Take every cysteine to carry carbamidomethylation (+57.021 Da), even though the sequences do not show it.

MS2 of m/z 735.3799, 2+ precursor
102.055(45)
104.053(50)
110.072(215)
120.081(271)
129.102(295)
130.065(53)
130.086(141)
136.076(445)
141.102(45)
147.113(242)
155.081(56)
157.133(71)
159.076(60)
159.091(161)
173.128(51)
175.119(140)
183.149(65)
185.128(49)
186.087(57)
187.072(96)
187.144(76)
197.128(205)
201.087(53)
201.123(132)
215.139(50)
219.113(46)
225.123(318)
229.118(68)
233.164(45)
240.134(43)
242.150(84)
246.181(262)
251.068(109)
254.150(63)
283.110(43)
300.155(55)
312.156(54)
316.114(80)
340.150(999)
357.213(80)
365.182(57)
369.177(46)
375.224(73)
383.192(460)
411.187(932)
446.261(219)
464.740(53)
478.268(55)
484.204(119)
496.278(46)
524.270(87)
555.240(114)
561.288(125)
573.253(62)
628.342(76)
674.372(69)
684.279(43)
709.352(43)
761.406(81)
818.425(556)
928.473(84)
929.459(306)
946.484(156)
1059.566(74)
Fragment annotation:
y1	147.11
y2	246.18
y3	375.22
y4	446.26
y5	561.29
y6	674.37
y7	761.41
y8	818.43
y9	946.48
y10	1059.57
b2	225.12
b3	340.15
b4	411.19
b5	524.27
b7	709.35
y1-H2O	129.10
y1-NH3	130.09
y3-H2O	357.21
y9-H2O	928.47
y9-NH3	929.46
y9-H2O 2+	464.74
a2	197.13
a3	312.16
a4	383.19
a5	496.28
int(AL-CO)	157.13
int(DA-CO)	159.08
int(SL-CO)	173.13
int(AL)	185.13
int(QG)	186.09
int(DA)	187.07
int(AE)	201.09
int(SL)	201.12
int(LD)	229.12
int(LQ)	242.15
int(LDA)	300.16
int(DAE)	316.11
Imm-E	102.06
Peptide: [-17.0265]-QLDALQGSLDAEVK [99%]
Modifications: cyclisation to pyroglutamate on the N-terminus | Chemical formula: C63H104N16O24 | Precursor mass error: +2.9 ppm | Neutral mass: 1468.745 Da

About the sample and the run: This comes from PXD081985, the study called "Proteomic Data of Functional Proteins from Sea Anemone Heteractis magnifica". Sample details: organism: Heteractis magnifica; material: tentacle tissue. The enzyme used for digestion was trypsin. Acquisition: HCD on Q Exactive.